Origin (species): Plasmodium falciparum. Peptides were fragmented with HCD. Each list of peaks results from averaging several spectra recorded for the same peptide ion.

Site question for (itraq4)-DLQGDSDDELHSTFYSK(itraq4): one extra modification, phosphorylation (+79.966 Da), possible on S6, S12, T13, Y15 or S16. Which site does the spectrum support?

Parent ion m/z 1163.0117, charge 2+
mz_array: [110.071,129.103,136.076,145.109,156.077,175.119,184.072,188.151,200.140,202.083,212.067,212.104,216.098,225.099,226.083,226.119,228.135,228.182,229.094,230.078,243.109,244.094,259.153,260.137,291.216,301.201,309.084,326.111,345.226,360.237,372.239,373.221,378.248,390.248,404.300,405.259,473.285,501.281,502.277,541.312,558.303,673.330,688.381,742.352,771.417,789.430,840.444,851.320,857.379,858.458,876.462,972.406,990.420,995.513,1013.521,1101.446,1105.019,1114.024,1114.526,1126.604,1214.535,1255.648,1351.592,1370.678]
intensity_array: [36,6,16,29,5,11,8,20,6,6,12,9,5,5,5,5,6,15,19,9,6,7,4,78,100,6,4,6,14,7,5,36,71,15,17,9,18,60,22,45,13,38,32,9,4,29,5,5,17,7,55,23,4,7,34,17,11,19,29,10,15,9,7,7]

Site: S6. Peptide: (itraq4)-DLQGDS(ph)DDELHSTFYSK(itraq4). Ion evidence (y6 at 876.462, y7 at 1013.521 and y8 at 1126.604) fits S6, not S12. On the basis of y5 at 789.430, y6 at 876.462 and y7 at 1013.521, the site that fits is S6, not T13. Compatible with y3 at 541.312, y6 at 876.462 and y7 at 1013.521: S6. Not compatible: Y15.

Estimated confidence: secure, 99%
Annotated peaks: [(291.216, "y1"), (378.248, "y2"), (541.312, "y3"), (688.381, "y4"), (789.430, "y5"), (876.462, "y6"), (1013.521, "y7"), (1126.604, "y8"), (1255.648, "y9"), (1370.678, "y10"), (260.137, "b1"), (373.221, "b2"), (501.281, "b3"), (558.303, "b4"), (673.330, "b5"), (360.237, "y2-H2O"), (771.417, "y5-H2O"), (858.458, "y6-H2O"), (995.513, "y7-H2O"), (742.352, "b6-H3PO4"), (857.379, "b7-H3PO4"), (972.406, "b8-H3PO4"), (1101.446, "b9-H3PO4"), (1214.535, "b10-H3PO4"), (1351.592, "b11-H3PO4"), (345.226, "a2"), (473.285, "a3"), (1114.024, "p-H3PO4(2+)"), (225.099, "int. HS"), (110.071, "imm. H"), (136.076, "imm. Y"), (145.109, "intact tag"), (502.277, "b3 M+1"), (1114.526, "p-H3PO4(2+) M+1")]